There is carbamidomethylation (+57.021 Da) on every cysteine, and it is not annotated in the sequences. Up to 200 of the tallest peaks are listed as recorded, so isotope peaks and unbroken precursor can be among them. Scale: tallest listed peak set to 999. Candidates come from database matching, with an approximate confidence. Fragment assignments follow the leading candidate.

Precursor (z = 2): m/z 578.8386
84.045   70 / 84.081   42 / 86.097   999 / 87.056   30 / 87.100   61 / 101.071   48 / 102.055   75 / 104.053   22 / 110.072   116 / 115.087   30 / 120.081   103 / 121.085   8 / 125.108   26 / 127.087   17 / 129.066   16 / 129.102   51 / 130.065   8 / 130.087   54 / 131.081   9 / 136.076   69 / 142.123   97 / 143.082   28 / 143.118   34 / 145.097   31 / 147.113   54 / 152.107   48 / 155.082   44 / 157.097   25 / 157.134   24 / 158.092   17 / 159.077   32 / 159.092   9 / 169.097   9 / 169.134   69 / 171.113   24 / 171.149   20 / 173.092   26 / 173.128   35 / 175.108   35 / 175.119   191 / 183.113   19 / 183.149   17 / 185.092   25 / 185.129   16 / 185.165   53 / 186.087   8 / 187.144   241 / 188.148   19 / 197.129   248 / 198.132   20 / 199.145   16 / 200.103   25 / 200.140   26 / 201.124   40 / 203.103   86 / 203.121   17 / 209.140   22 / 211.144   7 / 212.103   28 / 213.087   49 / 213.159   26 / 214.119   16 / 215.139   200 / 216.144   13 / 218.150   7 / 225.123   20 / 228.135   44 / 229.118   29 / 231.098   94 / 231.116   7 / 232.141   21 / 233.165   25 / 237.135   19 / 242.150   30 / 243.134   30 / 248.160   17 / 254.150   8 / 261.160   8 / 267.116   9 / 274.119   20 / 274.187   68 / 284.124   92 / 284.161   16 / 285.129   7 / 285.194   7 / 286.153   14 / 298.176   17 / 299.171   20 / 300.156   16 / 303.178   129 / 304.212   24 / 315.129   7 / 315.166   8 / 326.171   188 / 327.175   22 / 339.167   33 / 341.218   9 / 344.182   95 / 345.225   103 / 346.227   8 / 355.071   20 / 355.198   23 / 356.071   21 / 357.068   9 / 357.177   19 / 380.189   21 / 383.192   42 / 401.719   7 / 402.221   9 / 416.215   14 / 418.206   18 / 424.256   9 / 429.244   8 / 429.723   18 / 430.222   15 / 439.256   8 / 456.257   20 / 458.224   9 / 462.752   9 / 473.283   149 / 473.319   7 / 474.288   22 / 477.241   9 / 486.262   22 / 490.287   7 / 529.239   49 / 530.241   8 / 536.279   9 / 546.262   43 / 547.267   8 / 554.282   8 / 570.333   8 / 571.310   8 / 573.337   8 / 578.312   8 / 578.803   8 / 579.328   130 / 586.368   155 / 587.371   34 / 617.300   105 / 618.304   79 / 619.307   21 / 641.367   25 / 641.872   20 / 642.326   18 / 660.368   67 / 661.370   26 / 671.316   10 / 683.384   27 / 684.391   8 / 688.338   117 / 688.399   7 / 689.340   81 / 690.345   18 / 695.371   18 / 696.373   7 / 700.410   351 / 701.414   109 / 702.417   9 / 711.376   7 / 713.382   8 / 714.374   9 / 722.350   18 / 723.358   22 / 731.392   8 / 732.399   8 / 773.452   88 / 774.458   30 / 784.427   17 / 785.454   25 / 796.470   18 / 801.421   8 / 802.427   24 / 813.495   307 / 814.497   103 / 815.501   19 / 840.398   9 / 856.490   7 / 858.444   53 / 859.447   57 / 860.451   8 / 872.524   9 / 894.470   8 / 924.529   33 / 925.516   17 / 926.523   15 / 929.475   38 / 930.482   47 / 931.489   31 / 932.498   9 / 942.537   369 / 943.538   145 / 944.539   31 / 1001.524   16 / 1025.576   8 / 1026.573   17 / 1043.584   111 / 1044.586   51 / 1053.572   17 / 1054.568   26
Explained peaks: 84.045 imm E-H2O | 86.097 imm L/I | 87.056 imm N | 87.100 imm L/I iso1 | 101.071 imm Q | 102.055 imm E | 143.118 int AV-CO | 158.092 y1-NH3 | 171.113 int AV | 175.119 y1 | 187.144 a2 | 188.148 a2 iso1 | 197.129 b2-H2O | 198.132 b2-H2O iso1 | 200.103 int QA | 200.140 int LN-CO | 213.087 int TE-H2O | 215.139 b2 | 216.144 b2 iso1 | 225.123 int EL-H2O | 228.135 int LN | 231.098 int TE | 242.150 int LQ | 243.134 int EL | 274.187 y2 | 299.171 int QAV | 326.171 b3-H2O | 327.175 b3-H2O iso1 | 339.167 int ELN-H2O | 341.218 int LNL | 344.182 b3 | 345.225 y3 | 346.227 y3 iso1 | 357.177 int ELN | 439.256 b4-H2O | 456.257 y4-NH3 | 458.224 int TELN | 473.283 y4 | 474.288 y4 iso1 | 554.282 b5-NH3 | 571.310 b5 | 586.368 y5 | 587.371 y5 iso1 | 683.384 y6-NH3 | 684.391 y6-NH3 iso1 | 700.410 y6 | 701.414 y6 iso1 | 702.417 y6 iso2 | 796.470 y7-NH3 | 813.495 y7 | 814.497 y7 iso1 | 815.501 y7 iso2 | 924.529 y8-H2O | 925.516 y8-NH3 | 926.523 y8-NH3 iso1 | 942.537 y8 | 943.538 y8 iso1 | 944.539 y8 iso2 | 1025.576 y9-H2O | 1043.584 y9 | 1044.586 y9 iso1
Proposed sequence: LTELNLQAVR (prob. 99%)
Elemental formula: C50H89N15O16 | Precursor error: +1.3 ppm | Matched intensity: 58% | Cleavages seen: 9 of 9 | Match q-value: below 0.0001 | Species: Cupriavidus necator | Neutral mass: 1155.663 Da
Likely co-fragmented peptide: TTTTVNLAAGLAAQDQR, charge 3, m/z 577.64; its peaks: 203.103 b2 | 303.178 y2 | 418.206 y3 | 546.262 y4 | 617.300 y5 | 688.338 y6 | 731.392 b7 | 801.421 y7 | 802.427 b8 | 858.444 y8 | 929.475 y9

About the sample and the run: Sample from Cupriavidus necator H16. Protease: trypsin. Fragment spectra were generated by HCD and measured on Q Exactive HF.